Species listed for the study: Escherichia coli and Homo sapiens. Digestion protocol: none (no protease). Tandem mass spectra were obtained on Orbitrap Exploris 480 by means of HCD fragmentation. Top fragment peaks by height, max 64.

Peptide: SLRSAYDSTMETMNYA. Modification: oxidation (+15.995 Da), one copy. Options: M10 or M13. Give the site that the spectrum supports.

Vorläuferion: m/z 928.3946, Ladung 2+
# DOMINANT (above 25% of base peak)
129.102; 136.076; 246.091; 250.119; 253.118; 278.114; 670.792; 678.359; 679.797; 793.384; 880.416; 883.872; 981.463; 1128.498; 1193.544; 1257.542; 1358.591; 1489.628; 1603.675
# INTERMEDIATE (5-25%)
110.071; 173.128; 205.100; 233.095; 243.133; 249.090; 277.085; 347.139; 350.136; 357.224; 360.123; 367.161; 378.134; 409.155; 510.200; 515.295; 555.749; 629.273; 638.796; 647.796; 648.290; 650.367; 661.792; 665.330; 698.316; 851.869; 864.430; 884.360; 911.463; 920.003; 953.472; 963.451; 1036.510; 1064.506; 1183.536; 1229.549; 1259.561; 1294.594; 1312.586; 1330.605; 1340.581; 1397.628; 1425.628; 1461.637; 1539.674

There is a fit between b10 at 1128.498, b11 at 1257.542 and b12 at 1358.591 and M10, and none between b10 at 1128.498, b11 at 1257.542 and b12 at 1358.591 and M13. The site is M10, that is, SLRSAYDSTM[Oxidation]ETMNYA.

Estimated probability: 0.99
Assigned peaks: 253.118 y2, 367.161 y3, 357.224 b3, 515.295 b5, 678.359 b6, 793.384 b7, 880.416 b8, 981.463 b9, 1128.498 b10, 1257.542 b11, 629.273 b11^2+, 1358.591 b12, 679.797 b12^2+, 1489.628 b13, 1603.675 b14, 883.872 b15^2+, 350.136 y3-NH3, 963.451 b9-H2O, 1064.506 b10-CH4SO, 555.749 b10-H2O^2+, 1193.544 b11-CH4SO, 1294.594 b12-CH4SO, 1340.581 b12-H2O, 670.792 b12-H2O^2+, 1425.628 b13-CH4SO, 1539.674 b14-CH4SO, 173.128 a2, 650.367 a6, 953.472 a9, 1229.549 a11, 1461.637 a13, 205.100 internal TM-CO, 233.095 internal TM, 246.091 internal MN, 249.090 internal TM[Oxidation], 250.119 internal NY-CO, 277.085 internal M[Oxidation]E, 278.114 internal NY, 347.139 internal TMN, 360.123 internal TM[Oxidation]E-H2O, 378.134 internal TM[Oxidation]E, 409.155 internal MNY, 510.200 internal TMNY, 136.076 immonium Y